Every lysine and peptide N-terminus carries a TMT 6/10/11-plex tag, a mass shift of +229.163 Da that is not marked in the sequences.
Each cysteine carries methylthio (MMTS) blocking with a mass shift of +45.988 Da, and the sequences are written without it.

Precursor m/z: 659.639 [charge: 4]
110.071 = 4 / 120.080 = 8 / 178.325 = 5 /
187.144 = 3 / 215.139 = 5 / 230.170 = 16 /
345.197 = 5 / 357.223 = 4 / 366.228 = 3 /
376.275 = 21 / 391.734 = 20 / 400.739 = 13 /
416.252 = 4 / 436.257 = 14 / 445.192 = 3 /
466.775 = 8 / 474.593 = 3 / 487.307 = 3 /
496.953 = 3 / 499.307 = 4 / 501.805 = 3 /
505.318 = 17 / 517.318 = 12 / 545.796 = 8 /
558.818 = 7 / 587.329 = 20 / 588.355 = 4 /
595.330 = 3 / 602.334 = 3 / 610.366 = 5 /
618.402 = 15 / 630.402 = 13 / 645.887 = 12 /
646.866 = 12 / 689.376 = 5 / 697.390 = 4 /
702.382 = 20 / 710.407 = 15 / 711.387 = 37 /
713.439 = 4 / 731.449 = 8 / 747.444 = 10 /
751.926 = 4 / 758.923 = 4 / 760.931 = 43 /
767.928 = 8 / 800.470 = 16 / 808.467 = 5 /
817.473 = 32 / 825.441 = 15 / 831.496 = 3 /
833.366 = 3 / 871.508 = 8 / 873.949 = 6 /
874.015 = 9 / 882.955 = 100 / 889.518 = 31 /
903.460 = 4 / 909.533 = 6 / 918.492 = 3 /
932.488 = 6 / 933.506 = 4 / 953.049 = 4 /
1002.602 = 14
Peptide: SISLTSALLTEKDAELEK (very high)
PTMs: only the fixed ones
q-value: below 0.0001
From protein: CAP-Gly domain-containing linker protein 1 (Clip1, Q922J3)
Organism: Mus musculus
Order taken from the database: S1-S3, S6-A7
Assignments:
187.144: internal LT-CO
215.139: internal LT
230.170: cleaved tag
376.275: y1
400.739: y5-H2O(2+)
487.307: y2-H2O
499.307: b3-H2O
505.318: y2
517.318: b3
588.355: internal TEK
602.334: internal EKD
618.402: y3
630.402: b4
645.887: y7(2+)
710.407: y8(2+)
713.439: b5-H2O
731.449: b5
747.444: y4
751.926: y9-H2O(2+)
760.931: y9(2+)
800.470: b6-H2O
808.467: y10-H2O(2+)
817.473: y10(2+)
871.508: b7-H2O
874.015: y11(2+)
889.518: b7
909.533: b13(2+)
933.506: y6
953.049: y13(2+)
1002.602: b8

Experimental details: Source species: Mus musculus. Sample conditions: strain: C57BL/6J; material: quadriceps muscle; extract: TiO2 phosphopeptide enrichment (acetyl-lysine flow-through); sex: female; mixed groups: young, aged, aged + Corylin, pooled reference. Peptides were produced with trypsin as the protease. The measurements were made on Orbitrap Fusion Lumos.